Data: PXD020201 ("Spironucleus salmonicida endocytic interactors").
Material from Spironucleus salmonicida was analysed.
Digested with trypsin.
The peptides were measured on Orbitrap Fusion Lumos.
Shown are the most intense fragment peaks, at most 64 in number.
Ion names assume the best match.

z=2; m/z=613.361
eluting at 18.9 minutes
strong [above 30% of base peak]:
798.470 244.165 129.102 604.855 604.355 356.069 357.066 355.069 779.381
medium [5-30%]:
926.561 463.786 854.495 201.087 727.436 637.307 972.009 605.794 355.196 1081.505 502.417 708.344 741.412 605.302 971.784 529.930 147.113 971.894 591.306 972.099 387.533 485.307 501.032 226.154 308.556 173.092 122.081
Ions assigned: 147.113 y1, 244.165 y2, 485.307 y4, 727.436 y6, 798.470 y7, 926.561 y8, 463.786 y8^2+, 201.087 b2, 741.412 b7, 854.495 b8, 129.102 y1-H2O, 226.154 y2-H2O, 355.196 y3-NH3, 173.092 a2, 604.355 p-H2O^2+, 604.855 p-H2O^2+ isotope
First choice: EAVKAEIIQPK (high)
Molecular formula: C55H96N14O17
Calculated mass: 1224.7078 Da
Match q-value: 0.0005
Source protein: Uncharacterized protein (SS50377_14804, V6LWQ7)
Protein positions: 610-620
Order not shown by the fragments: E1-A2, E6-I7
Probably mixed in: RFFADAASSQK (2+), giving 591.306 y6, 637.307 b5, 708.344 b6, 779.381 b7, 1081.505 b10